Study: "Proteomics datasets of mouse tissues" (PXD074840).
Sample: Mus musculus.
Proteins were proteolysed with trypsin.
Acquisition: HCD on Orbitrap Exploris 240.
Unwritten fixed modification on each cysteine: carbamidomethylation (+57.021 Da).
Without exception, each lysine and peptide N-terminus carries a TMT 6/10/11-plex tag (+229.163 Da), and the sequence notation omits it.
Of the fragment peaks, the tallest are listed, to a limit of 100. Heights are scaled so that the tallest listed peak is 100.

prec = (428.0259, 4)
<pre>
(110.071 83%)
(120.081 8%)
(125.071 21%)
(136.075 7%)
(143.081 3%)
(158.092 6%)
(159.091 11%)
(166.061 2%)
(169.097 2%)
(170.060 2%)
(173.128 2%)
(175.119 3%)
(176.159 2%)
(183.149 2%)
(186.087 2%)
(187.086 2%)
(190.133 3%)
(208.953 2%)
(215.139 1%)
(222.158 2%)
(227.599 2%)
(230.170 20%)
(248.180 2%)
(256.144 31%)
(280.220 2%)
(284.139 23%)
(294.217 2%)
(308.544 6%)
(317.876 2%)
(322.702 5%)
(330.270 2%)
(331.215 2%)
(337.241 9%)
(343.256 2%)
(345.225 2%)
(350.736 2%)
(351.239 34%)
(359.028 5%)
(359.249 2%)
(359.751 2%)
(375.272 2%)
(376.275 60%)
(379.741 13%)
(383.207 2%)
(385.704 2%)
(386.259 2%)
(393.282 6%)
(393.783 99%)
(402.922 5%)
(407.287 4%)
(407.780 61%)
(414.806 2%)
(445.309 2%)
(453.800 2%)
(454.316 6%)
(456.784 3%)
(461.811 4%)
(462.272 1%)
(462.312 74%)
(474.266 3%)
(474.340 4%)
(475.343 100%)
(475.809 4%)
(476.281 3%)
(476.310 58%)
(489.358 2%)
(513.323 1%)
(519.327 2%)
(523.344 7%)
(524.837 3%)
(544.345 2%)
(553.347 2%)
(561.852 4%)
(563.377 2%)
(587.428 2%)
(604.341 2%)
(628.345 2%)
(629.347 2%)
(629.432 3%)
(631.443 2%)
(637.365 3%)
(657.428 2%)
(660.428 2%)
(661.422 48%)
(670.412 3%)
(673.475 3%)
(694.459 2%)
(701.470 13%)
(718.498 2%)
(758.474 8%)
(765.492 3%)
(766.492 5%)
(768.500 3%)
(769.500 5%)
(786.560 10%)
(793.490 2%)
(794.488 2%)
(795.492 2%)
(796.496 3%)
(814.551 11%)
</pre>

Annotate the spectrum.
376.275 y1 +K, 475.343 y2 +V, 661.422 y3 +W, 331.215 y3++, 758.474 y4 +P, 379.741 y4++, 587.428 b1 +K, 294.217 b1++, 701.470 b2 +N, 351.239 b2++, 814.551 b3 +I, 407.780 b3++, 476.310 b4++ +H, 317.876 b4+++, 524.837 b5++ +P, 359.249 y1-NH3, 322.702 y3-NH3++, 673.475 a2, 786.560 a3, 256.144 int PW-CO, 284.139 int PW, 383.207 int PWV, 110.071 imm. H, 159.091 imm. W, 230.170 tag ion

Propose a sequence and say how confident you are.
KNIHPWVK
Assignment confidence: 0.99

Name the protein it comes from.
Carbamoyl-phosphate synthase [ammonia], mitochondrial (Cps1, Q8C196), residues 935 to 942.

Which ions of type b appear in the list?
b1, b2, b3, b4 and b5.

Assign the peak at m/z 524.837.
The peak at m/z 524.837 comes from b5++, that is, the first 5 residues (KNIHP), charge 2+.

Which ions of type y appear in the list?
y1, y2, y3 and y4.